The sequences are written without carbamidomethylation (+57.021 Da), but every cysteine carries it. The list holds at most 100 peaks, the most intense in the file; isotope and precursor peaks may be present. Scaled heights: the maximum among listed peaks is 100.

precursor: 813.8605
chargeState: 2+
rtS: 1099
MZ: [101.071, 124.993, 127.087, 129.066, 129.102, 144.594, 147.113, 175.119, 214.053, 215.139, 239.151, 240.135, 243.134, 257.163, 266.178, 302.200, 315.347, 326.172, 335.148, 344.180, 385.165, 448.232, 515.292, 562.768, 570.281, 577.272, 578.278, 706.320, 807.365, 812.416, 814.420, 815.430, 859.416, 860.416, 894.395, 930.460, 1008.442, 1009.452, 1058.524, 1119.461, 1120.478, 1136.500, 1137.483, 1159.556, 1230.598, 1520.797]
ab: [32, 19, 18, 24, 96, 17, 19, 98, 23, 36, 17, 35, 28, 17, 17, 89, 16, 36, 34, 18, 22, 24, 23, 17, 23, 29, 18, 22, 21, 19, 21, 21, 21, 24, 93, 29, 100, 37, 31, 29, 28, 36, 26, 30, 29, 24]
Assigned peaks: y1 +R at 175.12, y2 +C at 335.15, y3 +L at 448.23, y4 +E at 577.27, y5 +E at 706.32, y6 +T at 807.37, y7 +S at 894.40, y8 +N at 1008.44, y9 +Q at 1136.50, b2 +LE at 243.13, b3 +T at 344.18, y9-NH3 at 1119.46, b3-H2O at 326.17, a2 at 215.14, immonium Q at 101.07, y4 M+1 at 578.28, y8 M+1 at 1009.45
First choice: LETM[Oxidation]QNSTEELCR - almost certain, 99%
Mods: oxidation on M4
Calculated mass: 1625.7025 Da
Precursor error: +2.4 ppm
Bonds covered: 11 of 12
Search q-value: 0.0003
From protein: Flavodoxin-like domain-containing protein (PTTT1_LOCUS17016, A0A8J9X2Y4)
Protein's organism: Phaeodactylum tricornutum
Measured neutral mass: 1625.706 Da
Residues whose order the peaks leave open: L1-E2

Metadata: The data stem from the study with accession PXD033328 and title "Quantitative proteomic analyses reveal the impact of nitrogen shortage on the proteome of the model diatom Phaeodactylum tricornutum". Biological source: Phaeodactylum tricornutum. 20 µg protein stacked in NuPAGE gel, in-gel trypsin digestion, tip-based strong cation exchange into 4 fractions, C18 desalting; nanoLC (Reprosil C18, 140 min gradient) on Q Exactive HF, data-dependent MS/MS. Experimental condition: strain: Pt1 CCMP2561; material: cells; time: 7 days. Proteolysis: trypsin. Fragmentation was carried out by HCD, with Q Exactive HF as the instrument.